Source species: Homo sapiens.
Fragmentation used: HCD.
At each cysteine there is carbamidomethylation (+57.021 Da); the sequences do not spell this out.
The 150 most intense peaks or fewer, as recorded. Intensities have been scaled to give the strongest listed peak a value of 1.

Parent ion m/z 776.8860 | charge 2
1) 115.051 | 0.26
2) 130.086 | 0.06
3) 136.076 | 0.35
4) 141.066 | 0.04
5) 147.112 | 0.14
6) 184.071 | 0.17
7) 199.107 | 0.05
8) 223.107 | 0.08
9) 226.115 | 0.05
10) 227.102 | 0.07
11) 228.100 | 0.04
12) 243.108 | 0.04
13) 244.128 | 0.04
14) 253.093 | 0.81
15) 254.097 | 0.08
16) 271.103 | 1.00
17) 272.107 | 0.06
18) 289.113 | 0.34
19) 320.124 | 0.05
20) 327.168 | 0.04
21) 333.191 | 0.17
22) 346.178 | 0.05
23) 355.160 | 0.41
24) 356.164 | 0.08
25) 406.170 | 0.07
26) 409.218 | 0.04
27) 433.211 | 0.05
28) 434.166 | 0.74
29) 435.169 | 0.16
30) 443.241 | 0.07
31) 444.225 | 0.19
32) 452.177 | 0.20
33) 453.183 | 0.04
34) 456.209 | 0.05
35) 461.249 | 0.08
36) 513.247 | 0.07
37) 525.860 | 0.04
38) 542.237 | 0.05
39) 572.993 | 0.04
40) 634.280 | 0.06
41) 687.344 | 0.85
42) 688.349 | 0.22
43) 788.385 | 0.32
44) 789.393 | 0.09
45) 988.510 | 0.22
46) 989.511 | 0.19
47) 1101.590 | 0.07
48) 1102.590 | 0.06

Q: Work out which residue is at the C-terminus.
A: Residue: lysine (K).

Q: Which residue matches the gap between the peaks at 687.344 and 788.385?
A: The interval measures 101.041 and matches threonine (T), residue mass 101.048.

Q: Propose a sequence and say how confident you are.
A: (carb)-ASSYLSLTPEQWK, 99%

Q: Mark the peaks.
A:
147.112  y1
333.191  y2
461.249  y3
687.344  y5
788.385  y6
988.510  y8
1101.590  y9
115.051  b1
289.113  b3
452.177  b4
130.086  y1-NH3
443.241  y3-H2O
444.225  y3-NH3
184.071  b2-H2O
271.103  b3-H2O
434.166  b4-H2O
634.280  b6-H2O
199.107  internal-TP
227.102  internal-PE
355.160  internal-PEQ
456.209  internal-TPEQ
136.076  Imm-Y
272.107  b3-H2O M+1
356.164  internal-PEQ M+1
435.169  b4-H2O M+1
453.183  b4 M+1
688.349  y5 M+1
789.393  y6 M+1
989.511  y8 M+1
1102.590  y9 M+1

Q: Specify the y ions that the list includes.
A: y1, y2, y3, y5, y6, y8 and y9.